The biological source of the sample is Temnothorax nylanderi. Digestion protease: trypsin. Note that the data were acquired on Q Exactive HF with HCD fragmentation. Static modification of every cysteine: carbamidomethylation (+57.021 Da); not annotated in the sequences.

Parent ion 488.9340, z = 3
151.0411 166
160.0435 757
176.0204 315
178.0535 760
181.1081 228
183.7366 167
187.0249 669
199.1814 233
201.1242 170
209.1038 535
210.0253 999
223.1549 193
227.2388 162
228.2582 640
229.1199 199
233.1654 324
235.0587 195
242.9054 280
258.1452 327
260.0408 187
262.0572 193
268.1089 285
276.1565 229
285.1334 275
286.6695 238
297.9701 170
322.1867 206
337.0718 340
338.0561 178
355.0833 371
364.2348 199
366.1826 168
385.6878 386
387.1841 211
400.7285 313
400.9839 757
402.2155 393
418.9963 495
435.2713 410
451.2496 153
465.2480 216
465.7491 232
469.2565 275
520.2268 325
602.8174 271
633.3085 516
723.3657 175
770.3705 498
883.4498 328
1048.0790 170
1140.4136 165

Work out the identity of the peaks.
633.31: y5; 770.37: y6; 435.27: int HALI; 402.22: y10 3+; 385.69: y6 2+; 883.45: y7; 258.15: y2-H2O; 520.23: y4; 233.17: a2; 469.26: b4; 602.82: y10 2+; 276.16: y2; 387.18: y3-H2O; 322.19: int HAL; 364.23: int LIH; 451.25: b4-H2O

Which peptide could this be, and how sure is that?
1. LFHALIHLDEEK [0.99]